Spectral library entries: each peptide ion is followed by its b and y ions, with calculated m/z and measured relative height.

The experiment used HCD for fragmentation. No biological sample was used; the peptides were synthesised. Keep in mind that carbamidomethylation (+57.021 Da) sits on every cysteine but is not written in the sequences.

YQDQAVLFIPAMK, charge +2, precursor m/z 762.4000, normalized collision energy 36
	147.1128;6 <y1+>
	278.1533;20 <y2+>
	292.1292;18 <b2+>
	349.1904;8 <y3+>
	407.1561;9 <b3+>
	446.2432;100 <y4+>
	535.2147;1 <b4+>
	559.3256;11 <y10++>
	559.3272;11 <y5+>
	606.2518;2 <b5+>
	705.3203;1 <b6+>
	706.3956;6 <y6+>
	818.4043;1 <b7+>
	819.4797;8 <y7+>
	918.5481;4 <y8+>
	989.5853;3 <y9+>
	1117.6438;1 <y10+>
	1232.6708;2 <y11+>

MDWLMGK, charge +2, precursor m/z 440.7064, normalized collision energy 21
	147.1128;8 <y1+>
	204.1343;15 <y2+>
	247.0747;41 <b2+>
	335.1747;28 <y3+>
	433.1540;9 <b3+>
	448.2588;20 <y4+>
	546.2381;7 <b4+>
	634.3381;76 <y5+>
	749.3651;100 <y6+>

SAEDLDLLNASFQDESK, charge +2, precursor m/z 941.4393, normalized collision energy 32
	147.1128;8 <y1+>
	159.0764;54 <b2+>
	234.1448;24 <y2+>
	288.1190;26 <b3+>
	363.1874;13 <y3+>
	403.1460;61 <b4+>
	478.2144;40 <y4+>
	516.2300;24 <b5+>
	606.2729;32 <y5+>
	631.2570;44 <b6+>
	744.3410;21 <b7+>
	753.3414;39 <y6+>
	840.3734;69 <y7+>
	857.4251;5 <b8+>
	911.4105;53 <y8+>
	971.4680;2 <b9+>
	1025.4534;100 <y9+>
	1042.5051;5 <b10+>
	1138.5375;68 <y10+>
	1251.6216;30 <y11+>
	1366.6486;41 <y12+>
	1479.7325;8 <y13+>
	1594.7595;6 <y14+>
	1723.8021;1 <y15+>